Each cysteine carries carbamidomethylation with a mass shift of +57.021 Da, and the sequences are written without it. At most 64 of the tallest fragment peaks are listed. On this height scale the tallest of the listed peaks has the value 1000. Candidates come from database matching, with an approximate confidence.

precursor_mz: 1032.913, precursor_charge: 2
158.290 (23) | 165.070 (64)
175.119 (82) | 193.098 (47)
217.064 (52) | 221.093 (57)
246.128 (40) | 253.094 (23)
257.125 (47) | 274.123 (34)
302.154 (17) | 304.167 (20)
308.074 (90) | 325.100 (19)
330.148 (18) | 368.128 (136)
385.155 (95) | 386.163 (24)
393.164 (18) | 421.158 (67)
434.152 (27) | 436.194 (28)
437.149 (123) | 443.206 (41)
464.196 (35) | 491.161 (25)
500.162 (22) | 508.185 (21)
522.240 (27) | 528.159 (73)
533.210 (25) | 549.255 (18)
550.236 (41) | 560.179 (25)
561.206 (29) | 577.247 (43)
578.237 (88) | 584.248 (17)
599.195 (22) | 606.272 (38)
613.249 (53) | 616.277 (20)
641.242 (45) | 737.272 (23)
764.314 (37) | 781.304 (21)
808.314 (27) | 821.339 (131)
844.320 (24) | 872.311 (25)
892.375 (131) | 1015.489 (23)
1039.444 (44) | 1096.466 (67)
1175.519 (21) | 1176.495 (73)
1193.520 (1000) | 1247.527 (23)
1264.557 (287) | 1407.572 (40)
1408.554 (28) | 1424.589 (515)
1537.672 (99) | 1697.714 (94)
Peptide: GYM[+15.9949]CICAPGFAGWNCER
Probability: 0.99
Chemical formula: C87H125N25O26S4; Theoretical neutral mass: 2063.8110 Da; Bond coverage: 14 of 16; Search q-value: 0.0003; Neutral mass: 2063.811 Da
Interpreted peaks: 175.119 [y(1)], 193.098 [a(2)], 221.093 [b(2)], 246.128 [internal-CI-CO], 274.123 [internal-CI], 308.074 [internal-M[+15.9949]C], 368.128 [b(3)], 421.158 [internal-M[+15.9949]CI], 434.152 [internal-CIC], 464.196 [y(3)], 500.162 [a(4)], 528.159 [b(4)], 561.206 [y(4)-NH3], 577.247 [b(5)-CH4SO], 578.237 [y(4)], 613.249 [a(5)], 641.242 [b(5)], 737.272 [b(6)-CH4SO], 764.314 [y(5)], 808.314 [b(7)-CH4SO], 821.339 [y(6)], 844.320 [a(7)], 872.311 [b(7)], 892.375 [y(7)], 1039.444 [y(8)], 1096.466 [y(9)], 1176.495 [y(10)-NH3], 1193.520 [y(10)], 1247.527 [y(11)-NH3], 1264.557 [y(11)], 1407.572 [y(12)-NH3], 1424.589 [y(12)], 1537.672 [y(13)], 1697.714 [y(14)]

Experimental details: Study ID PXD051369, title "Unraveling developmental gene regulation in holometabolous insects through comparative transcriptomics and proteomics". Biological source: Bombyx mori. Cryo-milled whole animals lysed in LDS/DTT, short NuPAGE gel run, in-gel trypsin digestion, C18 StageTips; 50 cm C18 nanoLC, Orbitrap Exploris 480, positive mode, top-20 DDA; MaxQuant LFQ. Conditions of this sample: material: whole animal; time: pupa, day 3 post-pupation; stage: pupa. The proteins underwent trypsin digestion. Fragmentation by HCD; spectra measured on Orbitrap Exploris 480.